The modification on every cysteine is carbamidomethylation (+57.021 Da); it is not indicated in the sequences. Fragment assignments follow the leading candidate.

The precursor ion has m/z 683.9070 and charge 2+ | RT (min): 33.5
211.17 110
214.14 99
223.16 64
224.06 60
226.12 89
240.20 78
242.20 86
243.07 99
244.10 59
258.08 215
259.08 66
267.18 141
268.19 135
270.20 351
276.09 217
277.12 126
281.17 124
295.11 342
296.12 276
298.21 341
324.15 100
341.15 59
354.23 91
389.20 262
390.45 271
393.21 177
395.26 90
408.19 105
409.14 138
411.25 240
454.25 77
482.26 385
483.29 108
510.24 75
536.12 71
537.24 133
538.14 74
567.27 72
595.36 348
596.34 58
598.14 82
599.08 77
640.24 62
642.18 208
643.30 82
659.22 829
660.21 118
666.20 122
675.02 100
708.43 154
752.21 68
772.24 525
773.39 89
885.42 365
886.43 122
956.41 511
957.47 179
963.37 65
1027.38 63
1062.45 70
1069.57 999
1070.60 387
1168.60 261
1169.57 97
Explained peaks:
270.20: a(2)
281.17: b(2)-NH3
298.21: b(2)
393.21: b(3)-H2O
411.25: b(3)
454.25: a(4)
482.26: b(4)
483.29: b(4) M+1
567.27: a(5)
595.36: b(5)
596.34: b(5) M+1
642.18: y(6)-NH3
643.30: y(6)-NH3 M+1
659.22: y(6)
660.21: y(6) M+1
675.02: precursor-H2O(2+)
708.43: b(6)
772.24: y(7)
773.39: y(7) M+1
885.42: y(8)
886.43: y(8) M+1
956.41: y(9)
957.47: y(9) M+1
1069.57: y(10)
1070.60: y(10) M+1
1168.60: y(11)
1169.57: y(11) M+1
Leading candidate: K[Butyryl]VLAIIPSNGER (90%)
Modified residues: butyrylation on K1
Formula: C61H107N17O18
Calculated monoisotopic mass: 1365.7980 Da
Matched intensity: 63%
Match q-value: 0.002
Source protein: Cysteine synthase (cysK, P37887)
Residues: 287-298
Organism: Bacillus subtilis
Order not fixed by the main ion series: P7-R12

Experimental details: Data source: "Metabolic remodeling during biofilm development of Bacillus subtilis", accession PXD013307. Origin (species): Bacillus subtilis subsp. subtilis NCIB 3610 = ATCC 6051 = DSM 10. Conditions of this sample: strain: NCIB 3610; material: pellicle biofilm cells; time: 28 h. The proteins were cleaved with trypsin. Fragmentation was done with HCD. Low-resolution MS/MS; allow 0.5 m/z on fragment masses.